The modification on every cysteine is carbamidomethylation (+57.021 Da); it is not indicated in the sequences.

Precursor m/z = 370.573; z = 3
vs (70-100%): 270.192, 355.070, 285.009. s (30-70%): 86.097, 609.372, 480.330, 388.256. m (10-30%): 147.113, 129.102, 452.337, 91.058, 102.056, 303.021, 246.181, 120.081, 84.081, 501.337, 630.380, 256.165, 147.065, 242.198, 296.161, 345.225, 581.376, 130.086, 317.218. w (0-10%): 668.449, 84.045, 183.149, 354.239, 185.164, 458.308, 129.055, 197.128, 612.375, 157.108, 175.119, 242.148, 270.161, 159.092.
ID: RLPIEIAAVK
Confidence: 99%
Runners-up: none in contention
Modified residues: none | Monoisotopic mass: 1108.6968 Da | Backbone bonds with an ion: 7 of 9 | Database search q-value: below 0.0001
Identified fragments: 147.113: y1 +K, 246.181: y2 +V, 317.218: y3 +A, 388.256: y4 +A, 501.337: y5 +I, 630.380: y6 +E, 270.192: b2 +RL, 480.330: b4 +PI, 609.372: b5 +E, 129.102: y1-H2O, 130.086: y1-NH3, 612.375: y6-H2O, 175.119: b3-H2O++, 242.198: a2, 452.337: a4, 581.376: a5, 242.148: int(AAV), 256.165: int(IAA), 84.045: Imm-E-H2O, 84.081: Imm-K-NH3, 86.097: Imm-L/I, 102.056: Imm-E

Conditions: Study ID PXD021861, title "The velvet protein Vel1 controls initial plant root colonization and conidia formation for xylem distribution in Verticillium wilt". This one is from Verticillium dahliae JR2. Peptides were generated by digestion with trypsin. Run on Q Exactive HF. Fragments with a clear isotope pattern were recalculated as singly charged ions.